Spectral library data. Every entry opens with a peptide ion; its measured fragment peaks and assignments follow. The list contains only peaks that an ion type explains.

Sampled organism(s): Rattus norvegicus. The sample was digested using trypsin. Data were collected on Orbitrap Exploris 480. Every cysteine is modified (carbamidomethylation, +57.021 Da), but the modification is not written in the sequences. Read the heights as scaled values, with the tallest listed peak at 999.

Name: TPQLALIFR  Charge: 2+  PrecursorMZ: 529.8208
120.08 (340) [imm(F)]
157.13 (50) [internal LA-CO]
171.11 (365) [a2]
175.12 (261) [y1]
185.13 (46) [internal LA]
198.12 (114) [internal PQ-CO]
199.11 (194) [b2]
214.15 (57) [internal QL-CO]
226.12 (464) [internal PQ]
242.15 (41) [internal QL]
298.21 (60) [internal LAL]
322.19 (149) [y2]
327.17 (101) [b3]
339.20 (105) [internal PQL]
410.24 (44) [internal PQLA]
435.27 (213) [y3]
440.25 (47) [b4]
470.78 (181) [y8-NH3 2+]
479.30 (312) [y8 2+]
548.35 (300) [y4]
619.39 (927) [y5]
732.48 (999) [y6]
860.53 (790) [y7]
957.59 (97) [y8]
Certainty: 99%

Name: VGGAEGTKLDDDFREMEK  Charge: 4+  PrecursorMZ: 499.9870
120.08 (634) [imm(F)]
129.07 (110) [internal GA]
129.10 (999) [a2]
147.11 (477) [y1]
157.10 (126) [b2]
186.09 (226) [internal GGA]
713.34 (124) [y11 2+]
839.41 (764) [y6]
954.44 (181) [y7]
1184.49 (131) [y9]
1297.57 (310) [y10]
1583.74 (367) [y13]
1694.76 (112) [y14-H2O]
1840.84 (138) [y16]
1897.86 (230) [y17]
Certainty: 98%